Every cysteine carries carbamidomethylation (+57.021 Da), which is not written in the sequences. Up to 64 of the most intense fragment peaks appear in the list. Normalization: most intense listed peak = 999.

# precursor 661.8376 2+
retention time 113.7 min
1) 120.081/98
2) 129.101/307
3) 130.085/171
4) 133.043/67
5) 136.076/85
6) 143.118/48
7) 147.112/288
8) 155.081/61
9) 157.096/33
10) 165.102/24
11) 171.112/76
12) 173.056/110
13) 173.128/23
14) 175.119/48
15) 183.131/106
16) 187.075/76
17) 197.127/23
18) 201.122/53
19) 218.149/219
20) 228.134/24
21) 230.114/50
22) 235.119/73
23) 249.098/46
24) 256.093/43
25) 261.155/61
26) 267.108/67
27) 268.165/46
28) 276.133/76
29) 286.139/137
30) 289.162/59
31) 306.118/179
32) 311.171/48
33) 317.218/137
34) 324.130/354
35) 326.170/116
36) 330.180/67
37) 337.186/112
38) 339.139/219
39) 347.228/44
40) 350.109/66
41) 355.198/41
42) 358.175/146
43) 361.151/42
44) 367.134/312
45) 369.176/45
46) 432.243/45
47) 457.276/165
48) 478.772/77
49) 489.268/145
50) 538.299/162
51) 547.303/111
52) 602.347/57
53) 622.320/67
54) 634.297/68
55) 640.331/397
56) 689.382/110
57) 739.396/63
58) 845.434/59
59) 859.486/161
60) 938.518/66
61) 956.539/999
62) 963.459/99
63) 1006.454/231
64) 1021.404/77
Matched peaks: 147.112: y(1); 218.149: y(2); 317.218: y(3); 432.243: y(4); 489.268: y(5); 602.347: y(6); 689.382: y(7); 859.486: y(9); 956.539: y(10); 478.772: y(10)^2; 547.303: y(11)^2; 367.134: b(3); 634.297: b(6); 1006.454: b(10); 129.101: y(1)-18; 130.085: y(1)-17; 201.122: y(2)-17; 938.518: y(10)-18; 538.299: y(11)-18^2; 339.139: a(3); 143.118: internal-GL-28; 155.081: internal-PG; 171.112: internal-GL; 173.056: internal-GD; 235.119: internal-HP; 249.098: internal-EH-18; 267.108: internal-EH; 268.165: internal-PGL; 286.139: internal-IGD; 355.198: internal-PGLS
Leading candidate: [Carbamyl]-GEHPGLSIGDVAK [probable]
Mods: carbamylation on the N-terminus
Formula: C56H91N17O20
Calculated monoisotopic mass: 1321.6626 Da
Bonds covered: 10 of 12
Observed mass: 1321.661 Da
Residues whose order the peaks leave open: G1-E2, G5-L6

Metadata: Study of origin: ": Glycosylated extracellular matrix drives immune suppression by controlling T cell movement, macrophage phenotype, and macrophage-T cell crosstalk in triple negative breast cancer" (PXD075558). The sample was sourced from Homo sapiens. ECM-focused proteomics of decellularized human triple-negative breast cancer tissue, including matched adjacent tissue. The protease here was trypsin. Instrument used: Q Exactive.